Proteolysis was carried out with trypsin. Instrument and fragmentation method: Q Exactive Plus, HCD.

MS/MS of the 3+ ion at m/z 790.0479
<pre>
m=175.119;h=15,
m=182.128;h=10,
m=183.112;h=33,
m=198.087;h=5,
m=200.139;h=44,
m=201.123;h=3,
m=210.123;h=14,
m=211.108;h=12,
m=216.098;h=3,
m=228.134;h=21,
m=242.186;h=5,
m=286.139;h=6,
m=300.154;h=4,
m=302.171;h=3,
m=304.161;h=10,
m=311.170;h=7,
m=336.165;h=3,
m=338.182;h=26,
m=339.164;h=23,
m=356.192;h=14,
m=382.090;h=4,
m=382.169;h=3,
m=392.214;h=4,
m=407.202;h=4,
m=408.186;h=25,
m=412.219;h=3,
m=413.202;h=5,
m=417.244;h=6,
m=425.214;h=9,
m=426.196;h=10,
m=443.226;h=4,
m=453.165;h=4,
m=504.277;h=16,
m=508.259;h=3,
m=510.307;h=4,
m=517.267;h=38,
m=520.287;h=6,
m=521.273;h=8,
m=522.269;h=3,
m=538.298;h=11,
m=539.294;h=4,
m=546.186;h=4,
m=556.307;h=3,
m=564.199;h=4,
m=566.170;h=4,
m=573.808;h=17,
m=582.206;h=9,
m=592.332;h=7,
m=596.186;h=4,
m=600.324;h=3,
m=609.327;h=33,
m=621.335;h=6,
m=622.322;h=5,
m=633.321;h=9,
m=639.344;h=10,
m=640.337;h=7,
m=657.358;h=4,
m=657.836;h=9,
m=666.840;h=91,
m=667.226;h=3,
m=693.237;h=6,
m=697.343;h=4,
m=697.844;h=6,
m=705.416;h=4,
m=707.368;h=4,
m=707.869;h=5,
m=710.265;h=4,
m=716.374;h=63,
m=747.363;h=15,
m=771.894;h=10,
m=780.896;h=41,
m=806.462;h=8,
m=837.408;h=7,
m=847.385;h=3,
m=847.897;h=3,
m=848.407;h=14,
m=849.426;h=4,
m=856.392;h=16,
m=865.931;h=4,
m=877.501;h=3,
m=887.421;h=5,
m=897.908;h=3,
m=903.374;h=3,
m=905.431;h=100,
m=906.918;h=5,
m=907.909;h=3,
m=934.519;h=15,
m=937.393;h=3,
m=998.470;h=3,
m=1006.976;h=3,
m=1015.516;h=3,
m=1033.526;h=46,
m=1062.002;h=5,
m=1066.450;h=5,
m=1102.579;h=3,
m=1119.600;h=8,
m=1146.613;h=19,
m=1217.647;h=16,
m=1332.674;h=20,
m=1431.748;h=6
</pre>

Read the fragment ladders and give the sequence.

Precursor at m/z 790.0479 and 3+, hence neutral mass 2367.122 Da.

From a start of water plus a proton (19.018), the y ions read from the C-terminal end:
y1 175.119: +156.101 = R
y2 304.161: +129.042 = E
y3 417.244: +113.083 = L/I
y4 504.277: +87.033 = S
y5 633.321: +129.044 = E
y6 747.363: +114.042 = N
y7 848.407: +101.044 = T
y8 905.431: +57.024 = G
y9 1033.526: +128.095 = K
y10 1146.613: +113.087 = L/I
y11 1217.647: +71.034 = A
y12 1332.674: +115.027 = D
y13 1431.748: +99.074 = V
Spacing between the final y ion and MH+: 936.38 = an open gap

The b series is read from the N-terminus and starts from a proton (1.007):
b2 228.134: +227.127 = a gap (could be A + R, or L/I + N, or Q + V, in either order)
b3 356.192: +128.058 = Q
b4 443.226: +87.034 = S
b5 556.307: +113.081 = L/I
b6 657.358: +101.051 = T
b(n) 937.393: +280.035 = an open gap

The steps fix <227.127>QSLT<280.035>VDALKGTNESLER, where a mass stands for residues that they leave open. L is written for L/I.

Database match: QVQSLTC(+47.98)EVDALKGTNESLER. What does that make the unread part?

- QV: calculated 227.127, observed 227.127
- C(+47.98)E: calculated 280.037, observed 280.035
Peptide mass: 2367.122 Da (calculated).

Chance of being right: 0.90
Ions assigned: 175.12 is y1, 304.16 is y2, 417.24 is y3, 504.28 is y4, 633.32 is y5, 747.36 is y6, 848.41 is y7, 905.43 is y8, 1033.53 is y9, 517.27 is y9 2+, 1146.61 is y10, 573.81 is y10 2+, 1217.65 is y11, 609.33 is y11 2+, 1332.67 is y12, 666.84 is y12 2+, 1431.75 is y13, 716.37 is y13 2+, 780.90 is y14 2+, 856.39 is y15 2+, 906.92 is y16 2+, 1006.98 is y18 2+, 228.13 is b2, 356.19 is b3, 443.23 is b4, 556.31 is b5, 657.36 is b6, 937.39 is b8, 887.42 is y8-H2O, 1015.52 is y9-H2O, 508.26 is y9-H2O 2+, 600.32 is y11-H2O 2+, 657.84 is y12-H2O 2+, 707.37 is y13-H2O 2+, 771.89 is y14-H2O 2+, 847.39 is y15-H2O 2+, 897.91 is y16-H2O 2+, 998.47 is y18-NH3 2+, 1062.00 is y19-H2O 2+, 210.12 is b2-H2O, 211.11 is b2-NH3, 338.18 is b3-H2O, 339.16 is b3-NH3, 425.21 is b4-H2O, 426.20 is b4-NH3, 538.30 is b5-H2O, 639.34 is b6-H2O, 200.14 is a2, 183.11 is int. SL-H2O, 198.09 is int. QS-H2O, 201.12 is int. SL, 216.10 is int. QS, 242.19 is int. LK, 286.14 is int. VDA, 300.15 is int. DAL, 302.17 is int. SLT, 382.09 is int. TC(+47.98)E, 453.17 is int. SLTC(+47.98), 707.87 is y13-H2O 2+ M+1